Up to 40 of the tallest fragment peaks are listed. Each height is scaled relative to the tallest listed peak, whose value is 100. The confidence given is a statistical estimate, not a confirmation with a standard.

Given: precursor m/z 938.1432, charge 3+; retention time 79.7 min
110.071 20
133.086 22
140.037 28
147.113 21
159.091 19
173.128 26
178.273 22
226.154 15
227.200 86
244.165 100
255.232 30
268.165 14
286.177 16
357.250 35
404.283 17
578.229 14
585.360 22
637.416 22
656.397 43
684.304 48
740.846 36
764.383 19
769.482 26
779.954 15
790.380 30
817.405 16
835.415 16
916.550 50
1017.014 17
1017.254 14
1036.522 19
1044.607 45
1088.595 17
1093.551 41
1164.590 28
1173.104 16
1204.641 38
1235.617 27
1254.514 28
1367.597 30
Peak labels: 147.113 is y1, 244.165 is y2, 357.250 is y3, 585.360 is y5, 656.397 is y6, 769.482 is y7, 916.550 is y8, 1044.607 is y9, 286.177 is b3, 764.383 is b7, 835.415 is b8, 226.154 is y2-H2O, 268.165 is b3-H2O, 817.405 is b8-H2O
Plausible peptides: {"ALTYSDLASTAEDSETLQFLADILPK": "90%"}
PTMs: none
Formula: C125H198N28O45
Mass error: +0.4 ppm
Bond coverage: 11 of 25
Species: Mus musculus

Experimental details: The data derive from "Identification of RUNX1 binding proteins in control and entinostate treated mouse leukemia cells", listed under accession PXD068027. Organism(s): Mus musculus. Conditions of this sample: strain: CM+ leukemia cells (Cbfb+/56M, Mx1-Cre+), mixed C57BL/6;129S background; material: leukemia cells, nuclear lysate; health: acute myeloid leukemia; treatment: vehicle (DMSO); time: 24 h; extract: anti-RUNX1 immunoprecipitation. Enzyme: trypsin. How were the spectra acquired? On Orbitrap Fusion Lumos, using HCD.